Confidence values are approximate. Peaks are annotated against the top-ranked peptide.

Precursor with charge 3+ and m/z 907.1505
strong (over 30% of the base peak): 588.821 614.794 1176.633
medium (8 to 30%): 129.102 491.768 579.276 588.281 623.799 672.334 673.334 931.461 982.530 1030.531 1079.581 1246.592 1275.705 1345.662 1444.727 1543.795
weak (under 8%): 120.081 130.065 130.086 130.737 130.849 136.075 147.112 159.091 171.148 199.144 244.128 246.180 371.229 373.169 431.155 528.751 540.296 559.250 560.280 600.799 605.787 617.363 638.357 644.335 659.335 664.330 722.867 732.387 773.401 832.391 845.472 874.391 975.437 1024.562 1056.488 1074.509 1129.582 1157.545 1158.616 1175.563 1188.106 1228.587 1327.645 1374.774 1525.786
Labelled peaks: 129.102 is y1-H2O, 130.086 is y1-NH3, 147.112 is y1, 159.091 is imm W, 171.148 is VV-CO internal, 199.144 is VV internal, 244.128 is b2, 246.180 is y2, 371.229 is VTAV internal, 373.169 is b3, 431.155 is DEW internal, 491.768 is y9²⁺, 528.751 is b9-H2O²⁺, 540.296 is y10²⁺, 559.250 is b4, 560.280 is PPHID internal, 579.276 is b10-H2O²⁺, 588.281 is b10²⁺, 588.821 is y11²⁺, 614.794 is b11-H2O²⁺, 617.363 is y6, 623.799 is b11²⁺, 638.357 is y12²⁺, 644.335 is a5, 664.330 is b12-H2O²⁺, 672.334 is b5, 673.334 is b12²⁺, 722.867 is b13²⁺, 732.387 is y7, 845.472 is y8, 874.391 is b7, 975.437 is b8, 982.530 is y9, 1024.562 is y20²⁺, 1056.488 is b9-H2O, 1074.509 is b9, 1079.581 is y10, 1157.545 is b10-H2O, 1158.616 is y11-H2O, 1175.563 is b10, 1176.633 is y11, 1188.106 is b22²⁺, 1228.587 is b11-H2O, 1246.592 is b11, 1275.705 is y12, 1327.645 is b12-H2O, 1345.662 is b12, 1374.774 is y13, 1444.727 is b13, 1525.786 is b14-H2O, 1543.795 is b14
Rank 1: KDEWISDTVTAVVVPPHIDSANVVK (99%)
Elemental formula: C122H195N31O39
Calculated mass: 2718.4228 Da
Matched intensity: 91%
Cleavages seen: 20 of 24

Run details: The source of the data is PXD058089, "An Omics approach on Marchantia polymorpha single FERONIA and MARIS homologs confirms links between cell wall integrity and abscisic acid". The sample material stems from Marchantia polymorpha. The sample: run type: fraction series; material: thallus with rhizoids; pooled conditions: Tak-1, Tak-2, Mpfer-1, Mpmri-1; extract: strong cation exchange fractionation; fraction: SCX fraction 7. The peptides result from digestion with trypsin. For these measurements the instrument was Q Exactive Plus and fragmentation was done by HCD.